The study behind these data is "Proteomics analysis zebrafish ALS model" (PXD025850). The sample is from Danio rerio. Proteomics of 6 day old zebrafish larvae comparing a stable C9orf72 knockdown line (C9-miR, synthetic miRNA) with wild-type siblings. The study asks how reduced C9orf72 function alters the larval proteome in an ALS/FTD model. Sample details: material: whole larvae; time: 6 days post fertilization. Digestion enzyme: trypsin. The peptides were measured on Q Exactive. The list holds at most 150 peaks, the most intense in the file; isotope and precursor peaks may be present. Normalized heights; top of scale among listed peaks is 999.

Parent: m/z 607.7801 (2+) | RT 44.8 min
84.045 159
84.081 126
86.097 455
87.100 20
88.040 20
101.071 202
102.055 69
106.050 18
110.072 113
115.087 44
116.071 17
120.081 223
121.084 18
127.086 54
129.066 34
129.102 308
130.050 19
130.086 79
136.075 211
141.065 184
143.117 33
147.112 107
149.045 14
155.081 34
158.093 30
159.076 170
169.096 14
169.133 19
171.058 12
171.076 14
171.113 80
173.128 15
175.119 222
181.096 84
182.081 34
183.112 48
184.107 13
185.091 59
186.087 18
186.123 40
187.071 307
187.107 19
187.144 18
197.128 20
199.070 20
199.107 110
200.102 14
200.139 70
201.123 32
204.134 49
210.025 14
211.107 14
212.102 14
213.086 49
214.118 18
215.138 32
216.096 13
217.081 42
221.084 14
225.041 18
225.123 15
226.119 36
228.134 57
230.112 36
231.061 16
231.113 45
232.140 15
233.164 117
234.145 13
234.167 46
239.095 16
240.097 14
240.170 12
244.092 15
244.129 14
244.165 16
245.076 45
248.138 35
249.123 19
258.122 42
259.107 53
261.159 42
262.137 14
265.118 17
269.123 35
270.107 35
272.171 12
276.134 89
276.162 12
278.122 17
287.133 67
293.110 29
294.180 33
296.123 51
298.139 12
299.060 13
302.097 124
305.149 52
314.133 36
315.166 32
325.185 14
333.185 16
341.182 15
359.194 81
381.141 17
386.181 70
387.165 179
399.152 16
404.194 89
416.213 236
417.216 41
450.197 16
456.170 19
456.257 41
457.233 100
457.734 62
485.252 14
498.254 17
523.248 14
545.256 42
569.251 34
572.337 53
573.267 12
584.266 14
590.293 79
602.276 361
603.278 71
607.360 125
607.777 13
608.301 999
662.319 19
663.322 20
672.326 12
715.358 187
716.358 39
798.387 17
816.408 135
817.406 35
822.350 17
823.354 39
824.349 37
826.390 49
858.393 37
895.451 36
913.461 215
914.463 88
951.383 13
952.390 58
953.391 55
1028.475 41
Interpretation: ADDPTLGEGPDK, probability 99%
Modifications: none | Elemental formula: C50H79N13O22 | Calculated mass: 1213.5463 Da | Error: -0.5 ppm | Explained intensity: 40% | Stretches of unproven order: A1-D2
Fragment annotation:
* 147.11 = y1
* 262.14 = y2
* 359.19 = y3
* 416.21 = y4
* 545.26 = y5
* 602.28 = y6
* 715.36 = y7
* 816.41 = y8
* 913.46 = y9
* 457.23 = y9^2
* 187.07 = b2
* 302.10 = b3
* 399.15 = b4
* 129.10 = y1-H2O
* 130.09 = y1-NH3
* 244.13 = y2-H2O
* 341.18 = y3-H2O
* 584.27 = y6-H2O
* 895.45 = y9-H2O
* 381.14 = b4-H2O
* 159.08 = a2
* 607.78 = parent^2
* 244.09 = GEG internal
* 270.11 = GPD internal
* 296.12 = DPT-H2O internal
* 314.13 = DPT internal
* 498.25 = PTLGE internal
* 84.05 = imm. E-H2O
* 84.08 = imm. K-NH3
* 86.10 = imm. L/I
* 88.04 = imm. D
* 102.06 = imm. E
* 87.10 = imm. L/I isotope
* 417.22 = y4 isotope
* 457.73 = y9^2 isotope
* 603.28 = y6 isotope
* 716.36 = y7 isotope
* 817.41 = y8 isotope
* 914.46 = y9 isotope